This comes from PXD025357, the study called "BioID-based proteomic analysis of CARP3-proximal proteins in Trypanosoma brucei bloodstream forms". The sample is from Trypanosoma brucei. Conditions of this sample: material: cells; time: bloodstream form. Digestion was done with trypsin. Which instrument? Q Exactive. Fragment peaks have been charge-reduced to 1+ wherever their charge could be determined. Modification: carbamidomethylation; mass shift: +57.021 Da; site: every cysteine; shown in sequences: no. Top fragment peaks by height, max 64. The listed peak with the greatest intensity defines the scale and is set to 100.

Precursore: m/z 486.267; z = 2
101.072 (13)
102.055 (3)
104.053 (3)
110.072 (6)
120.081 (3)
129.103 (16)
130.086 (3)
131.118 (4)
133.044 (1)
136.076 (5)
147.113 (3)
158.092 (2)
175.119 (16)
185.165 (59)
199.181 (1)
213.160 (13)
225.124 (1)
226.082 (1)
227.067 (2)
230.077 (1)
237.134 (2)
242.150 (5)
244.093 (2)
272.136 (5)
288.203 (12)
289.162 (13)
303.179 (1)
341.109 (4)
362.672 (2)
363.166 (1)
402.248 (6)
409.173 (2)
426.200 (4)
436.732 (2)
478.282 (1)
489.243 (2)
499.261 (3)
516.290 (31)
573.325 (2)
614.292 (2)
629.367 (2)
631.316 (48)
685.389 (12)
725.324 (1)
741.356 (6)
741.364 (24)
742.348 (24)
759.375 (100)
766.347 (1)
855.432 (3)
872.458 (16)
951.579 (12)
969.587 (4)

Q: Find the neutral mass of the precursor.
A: 970.519 Da, obtained as 2 × (m/z − 1.00728).

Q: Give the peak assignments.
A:
175.119,y1
289.162,y2
402.248,y3
516.290,y4
631.316,y5
759.375,y6
872.458,y7
436.732,y7++
213.160,b2
158.092,y1-NH3
272.136,y2-NH3
499.261,y4-NH3
614.292,y5-NH3
741.364,y6-H2O
742.348,y6-NH3
855.432,y7-NH3
185.165,a2
230.077,int DN
242.150,int LQ
244.093,int QD
101.072,imm(Q)

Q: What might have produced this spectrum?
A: VLQDNINR
Certainty: confident, 99%